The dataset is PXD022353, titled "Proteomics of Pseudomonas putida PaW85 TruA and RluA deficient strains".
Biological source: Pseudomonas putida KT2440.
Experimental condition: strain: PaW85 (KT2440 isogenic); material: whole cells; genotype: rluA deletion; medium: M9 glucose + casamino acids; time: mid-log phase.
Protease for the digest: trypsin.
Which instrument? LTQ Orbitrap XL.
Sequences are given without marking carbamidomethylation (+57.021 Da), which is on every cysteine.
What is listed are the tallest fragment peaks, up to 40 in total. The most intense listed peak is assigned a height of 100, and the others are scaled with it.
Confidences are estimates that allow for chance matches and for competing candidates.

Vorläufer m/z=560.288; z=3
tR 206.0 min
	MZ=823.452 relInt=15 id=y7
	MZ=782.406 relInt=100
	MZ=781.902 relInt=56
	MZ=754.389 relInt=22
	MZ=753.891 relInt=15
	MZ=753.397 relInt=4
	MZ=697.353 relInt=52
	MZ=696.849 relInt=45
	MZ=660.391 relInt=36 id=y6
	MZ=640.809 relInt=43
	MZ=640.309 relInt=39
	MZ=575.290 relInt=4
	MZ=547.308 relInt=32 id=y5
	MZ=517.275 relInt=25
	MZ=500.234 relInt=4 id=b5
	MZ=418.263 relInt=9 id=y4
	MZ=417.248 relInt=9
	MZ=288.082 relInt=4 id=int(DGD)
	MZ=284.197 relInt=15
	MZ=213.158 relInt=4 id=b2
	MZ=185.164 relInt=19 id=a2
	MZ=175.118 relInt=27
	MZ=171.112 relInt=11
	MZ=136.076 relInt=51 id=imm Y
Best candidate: VLDGDLDQYLEASLK
Match probability: 45%
Not ruled out: VLDGDIDQYLEASLK, probability 45%
Leucine and isoleucine cannot be told apart here.
Measured neutral mass: 1677.842 Da